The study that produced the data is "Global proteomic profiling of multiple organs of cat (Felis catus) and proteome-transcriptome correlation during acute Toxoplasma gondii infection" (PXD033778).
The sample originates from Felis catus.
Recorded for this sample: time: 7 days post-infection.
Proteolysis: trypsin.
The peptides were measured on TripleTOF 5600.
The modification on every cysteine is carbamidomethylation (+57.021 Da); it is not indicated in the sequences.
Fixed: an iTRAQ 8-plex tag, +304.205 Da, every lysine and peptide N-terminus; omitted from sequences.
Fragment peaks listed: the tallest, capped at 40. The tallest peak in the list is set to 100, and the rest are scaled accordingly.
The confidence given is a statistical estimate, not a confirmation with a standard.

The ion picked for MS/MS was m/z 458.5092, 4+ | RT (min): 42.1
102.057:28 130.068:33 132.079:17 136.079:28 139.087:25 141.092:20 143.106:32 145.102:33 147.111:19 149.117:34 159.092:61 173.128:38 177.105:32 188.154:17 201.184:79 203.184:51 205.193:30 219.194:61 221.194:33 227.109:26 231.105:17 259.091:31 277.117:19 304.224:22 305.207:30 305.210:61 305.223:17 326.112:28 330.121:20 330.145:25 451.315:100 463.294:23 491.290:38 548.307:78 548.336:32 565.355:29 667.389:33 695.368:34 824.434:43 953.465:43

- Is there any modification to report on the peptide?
  Nope.

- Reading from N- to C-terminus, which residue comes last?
  Lysine, symbol K.

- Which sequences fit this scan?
  WGFEELSLNK (99%)

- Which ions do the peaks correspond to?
  451.315 = y1; 565.355 = y2; 491.290 = b1; 548.307 = b2; 695.368 = b3; 824.434 = b4; 953.465 = b5; 548.336 = y2-NH3; 463.294 = a1; 667.389 = a3; 159.092 = immonium W; 305.210 = whole tag

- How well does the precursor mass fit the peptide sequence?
  By calculation the m/z is 458.5107, which means an error of -3.3 ppm.

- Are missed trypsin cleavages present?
  The peptide contains none.